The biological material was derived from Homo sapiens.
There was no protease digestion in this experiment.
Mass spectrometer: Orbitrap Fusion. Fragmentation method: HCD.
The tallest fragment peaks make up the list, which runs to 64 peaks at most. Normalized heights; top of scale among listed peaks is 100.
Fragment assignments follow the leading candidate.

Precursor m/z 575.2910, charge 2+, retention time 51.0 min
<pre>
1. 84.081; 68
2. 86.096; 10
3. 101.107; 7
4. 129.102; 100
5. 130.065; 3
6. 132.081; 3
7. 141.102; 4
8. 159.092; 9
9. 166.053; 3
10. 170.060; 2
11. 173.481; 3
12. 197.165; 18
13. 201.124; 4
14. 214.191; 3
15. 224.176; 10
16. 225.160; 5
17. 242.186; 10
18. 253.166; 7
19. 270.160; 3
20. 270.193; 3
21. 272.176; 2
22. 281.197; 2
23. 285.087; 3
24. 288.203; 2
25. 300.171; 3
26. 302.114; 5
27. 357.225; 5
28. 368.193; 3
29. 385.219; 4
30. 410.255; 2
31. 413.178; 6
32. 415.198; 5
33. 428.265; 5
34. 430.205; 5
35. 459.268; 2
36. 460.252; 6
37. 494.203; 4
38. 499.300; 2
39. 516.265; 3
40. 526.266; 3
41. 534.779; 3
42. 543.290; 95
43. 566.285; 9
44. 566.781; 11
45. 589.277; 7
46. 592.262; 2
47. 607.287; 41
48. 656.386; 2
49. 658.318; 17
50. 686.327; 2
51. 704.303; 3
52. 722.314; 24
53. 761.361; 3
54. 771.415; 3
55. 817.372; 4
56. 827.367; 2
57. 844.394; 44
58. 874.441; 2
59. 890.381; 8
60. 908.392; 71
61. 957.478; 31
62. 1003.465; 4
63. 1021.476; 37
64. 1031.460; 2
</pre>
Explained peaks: 166.05 y1 | 494.20 y4 | 607.29 y5 | 722.31 y6 | 908.39 y7 | 1021.48 y8 | 242.19 b2 | 428.27 b3 | 543.29 b4 | 430.21 y4-CH4SO | 589.28 y5-H2O | 658.32 y6-CH4SO | 704.30 y6-H2O | 844.39 y7-CH4SO | 890.38 y7-H2O | 957.48 y8-CH4SO | 1003.47 y8-H2O | 224.18 b2-H2O | 225.16 b2-NH3 | 410.26 b3-H2O | 526.27 b4-NH3 | 101.11 a1 | 214.19 a2 | 566.29 p-H2O 2+ | 566.78 p-NH3 2+ | 270.19 int(IR) | 272.18 int(LW-CO) | 300.17 int(LW) | 302.11 int(WD) | 385.22 int(DIR) | 415.20 int(LWD) | 84.08 imm. K-NH3 | 86.10 imm. L/I | 159.09 imm. W
Rank 1: KLWDIRDGM[+15.9949] [90%]
PTMs: oxidation on M9 | Formula: C50H80N14O15S | Precursor mass error: +2.3 ppm | Explained intensity: 73% | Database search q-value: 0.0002 | Organism: Homo sapiens | Measured neutral mass: 1148.567 Da